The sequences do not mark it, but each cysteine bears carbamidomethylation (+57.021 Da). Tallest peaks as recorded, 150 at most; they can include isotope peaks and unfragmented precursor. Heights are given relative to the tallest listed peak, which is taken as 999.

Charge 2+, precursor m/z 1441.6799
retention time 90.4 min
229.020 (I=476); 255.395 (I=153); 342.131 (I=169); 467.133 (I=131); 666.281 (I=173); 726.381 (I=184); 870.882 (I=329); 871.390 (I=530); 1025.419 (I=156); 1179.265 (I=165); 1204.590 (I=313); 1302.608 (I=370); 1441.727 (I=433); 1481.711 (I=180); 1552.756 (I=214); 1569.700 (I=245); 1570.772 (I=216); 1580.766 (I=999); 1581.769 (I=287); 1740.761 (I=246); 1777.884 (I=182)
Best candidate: KLLNQEEGEYYNVPVADADNCSLLQ, 60% or other, 40%
Neutral mass: 2881.345 Da
Peak assignments: 1302.608 [y12] | 1204.590 [b10] | 1481.711 [b12] | 1580.766 [b13] | 1552.756 [a13] | 1581.769 [b13 isotope]

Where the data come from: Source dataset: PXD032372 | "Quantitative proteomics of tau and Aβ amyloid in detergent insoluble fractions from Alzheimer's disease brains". Organism of origin: Homo sapiens. Experimental condition: material: frontal cortex; clinical group: Alzheimer's disease. Cleaved with Lys-N. Instrument and fragmentation method: Orbitrap Eclipse, HCD.